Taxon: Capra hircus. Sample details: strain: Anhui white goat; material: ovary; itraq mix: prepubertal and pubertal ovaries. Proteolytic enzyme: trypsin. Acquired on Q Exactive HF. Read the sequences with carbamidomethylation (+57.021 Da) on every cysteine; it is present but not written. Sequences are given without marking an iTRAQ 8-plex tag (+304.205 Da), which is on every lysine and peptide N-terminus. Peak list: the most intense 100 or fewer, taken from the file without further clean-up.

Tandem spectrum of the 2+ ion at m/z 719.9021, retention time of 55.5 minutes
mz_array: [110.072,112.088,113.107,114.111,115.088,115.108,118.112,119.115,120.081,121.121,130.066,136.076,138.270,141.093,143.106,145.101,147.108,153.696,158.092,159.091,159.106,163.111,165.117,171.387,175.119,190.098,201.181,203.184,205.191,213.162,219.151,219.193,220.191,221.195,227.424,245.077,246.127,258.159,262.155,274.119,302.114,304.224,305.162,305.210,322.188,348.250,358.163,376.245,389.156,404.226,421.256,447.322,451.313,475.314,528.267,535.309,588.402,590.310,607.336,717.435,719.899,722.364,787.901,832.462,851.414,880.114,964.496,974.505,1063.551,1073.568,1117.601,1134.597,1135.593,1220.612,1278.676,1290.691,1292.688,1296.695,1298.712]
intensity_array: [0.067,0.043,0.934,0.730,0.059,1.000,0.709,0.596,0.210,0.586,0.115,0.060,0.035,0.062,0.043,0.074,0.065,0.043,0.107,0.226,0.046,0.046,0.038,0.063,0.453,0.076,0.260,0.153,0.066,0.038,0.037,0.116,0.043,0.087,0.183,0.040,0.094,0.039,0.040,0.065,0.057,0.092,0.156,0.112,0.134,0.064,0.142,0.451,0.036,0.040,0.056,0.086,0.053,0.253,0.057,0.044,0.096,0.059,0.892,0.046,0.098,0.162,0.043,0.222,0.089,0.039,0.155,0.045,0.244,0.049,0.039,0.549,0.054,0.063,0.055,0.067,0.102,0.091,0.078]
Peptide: AVLEDWVFR
Match confidence: very strong, 99%
Alternatives: none
Mods: only the fixed ones; Neutral mass: 1437.790 Da; Residues whose order the peaks leave open: none
Peak identities: 112.088: Imm-R-NH3, 113.107: tag reporter, 114.111: tag reporter, 115.108: tag reporter, 118.112: tag reporter, 119.115: tag reporter, 121.121: tag reporter, 158.092: y_1-NH3, 159.091: Imm-W, 175.119: y_1, 245.077: internal ED, 274.119: internal DW-CO, 302.114: internal DW, 305.162: y_2-NH3, 305.210: intact tag, 322.188: y_2, 348.250: a_1, 358.163: internal LED, 376.245: b_1, 404.226: y_3-NH3, 421.256: y_3, 447.322: a_2, 475.314: b_2, 588.402: b_3, 590.310: y_4-NH3, 607.336: y_4, 717.435: b_4, 719.899: precursor++, 722.364: y_5, 832.462: b_5, 851.414: y_6, 964.496: y_7, 1063.551: y_8, 1117.601: b_7